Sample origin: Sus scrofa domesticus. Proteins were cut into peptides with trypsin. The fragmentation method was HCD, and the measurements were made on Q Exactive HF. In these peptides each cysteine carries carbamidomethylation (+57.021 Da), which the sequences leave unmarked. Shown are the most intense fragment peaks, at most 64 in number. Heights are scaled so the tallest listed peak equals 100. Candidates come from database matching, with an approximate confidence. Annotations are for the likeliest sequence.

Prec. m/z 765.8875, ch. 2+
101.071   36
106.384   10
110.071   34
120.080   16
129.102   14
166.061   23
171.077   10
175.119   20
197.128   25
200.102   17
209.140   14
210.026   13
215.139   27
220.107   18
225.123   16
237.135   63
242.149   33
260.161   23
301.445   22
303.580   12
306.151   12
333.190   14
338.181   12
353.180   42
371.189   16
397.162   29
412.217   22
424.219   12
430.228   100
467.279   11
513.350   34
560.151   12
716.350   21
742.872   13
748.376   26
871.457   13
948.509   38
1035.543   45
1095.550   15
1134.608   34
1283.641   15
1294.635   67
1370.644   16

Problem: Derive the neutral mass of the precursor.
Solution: The expression (m/z − 1.00728) × 2 evaluates to 1529.760 Da.

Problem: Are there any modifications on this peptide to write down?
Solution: No.

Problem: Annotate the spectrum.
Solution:
175.119 → y1 +R
333.190 → y3 +TG
948.509 → y8
1035.543 → y9 +S
1134.608 → y10 +V
1294.635 → y11 +C
716.350 → y12^2 +H
237.135 → b2 +VH
397.162 → b3 +C
209.140 → a2
110.071 → Imm-H

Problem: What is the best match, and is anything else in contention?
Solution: VHCVSPLLYETGR [99%]

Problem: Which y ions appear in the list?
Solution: y1, y3, y8, y9, y10, y11 and y12.

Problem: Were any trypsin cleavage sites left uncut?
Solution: It has none.